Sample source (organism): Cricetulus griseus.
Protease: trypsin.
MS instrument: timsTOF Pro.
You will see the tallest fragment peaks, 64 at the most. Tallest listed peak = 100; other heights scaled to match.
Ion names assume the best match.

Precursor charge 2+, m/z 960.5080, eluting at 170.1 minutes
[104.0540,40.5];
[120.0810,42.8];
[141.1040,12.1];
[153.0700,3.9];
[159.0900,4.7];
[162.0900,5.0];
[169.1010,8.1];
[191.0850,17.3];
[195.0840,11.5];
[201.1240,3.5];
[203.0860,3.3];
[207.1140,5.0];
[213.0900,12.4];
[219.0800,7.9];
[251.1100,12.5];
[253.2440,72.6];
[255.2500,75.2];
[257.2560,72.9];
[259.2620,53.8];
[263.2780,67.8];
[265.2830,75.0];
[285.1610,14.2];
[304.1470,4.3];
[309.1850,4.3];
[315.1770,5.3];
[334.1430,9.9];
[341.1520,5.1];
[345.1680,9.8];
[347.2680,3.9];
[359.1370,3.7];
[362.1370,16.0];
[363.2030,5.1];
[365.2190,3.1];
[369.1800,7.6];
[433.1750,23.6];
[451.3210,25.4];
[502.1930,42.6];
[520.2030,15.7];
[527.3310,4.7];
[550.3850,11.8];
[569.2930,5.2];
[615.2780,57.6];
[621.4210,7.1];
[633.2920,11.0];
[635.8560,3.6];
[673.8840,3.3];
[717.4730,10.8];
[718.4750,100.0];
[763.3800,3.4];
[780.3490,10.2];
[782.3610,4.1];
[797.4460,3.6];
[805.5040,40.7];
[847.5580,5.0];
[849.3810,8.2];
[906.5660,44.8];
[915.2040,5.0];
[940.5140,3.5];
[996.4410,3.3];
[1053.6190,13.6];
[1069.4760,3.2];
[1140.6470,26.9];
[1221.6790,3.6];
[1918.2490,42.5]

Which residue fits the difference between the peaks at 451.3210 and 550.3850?
It works out to 99.0640, which fits valine (V) (residue mass 99.0684).

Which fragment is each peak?
451.3210 (y1 +K[TMTpro]) | 550.3850 (y2 +V) | 621.4210 (y3 +A) | 718.4750 (y4 +P) | 805.5040 (y5 +S) | 906.5660 (y6 +T) | 1053.6190 (y7 +F) | 1140.6470 (y8 +S) | 362.1370 (b3 +[Acetyl]-TSM) | 433.1750 (b4 +A) | 520.2030 (b5 +S) | 633.2920 (b6 +L) | 780.3490 (b7 +F) | 635.8560 (y9-NH3 2+) | 213.0900 (b2-H2O) | 502.1930 (b5-H2O) | 615.2780 (b6-H2O) | 849.3810 (b8-H2O) | 996.4410 (b9-H2O) | 334.1430 (a3) | 191.0850 (int. SM-CO) | 201.1240 (int. SL) | 219.0800 (int. SM) | 104.0540 (immonium M) | 120.0810 (immonium F)

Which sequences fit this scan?
1. [Acetyl]-TSMASLFSFTSPAVK[TMTpro] (confident, 99%)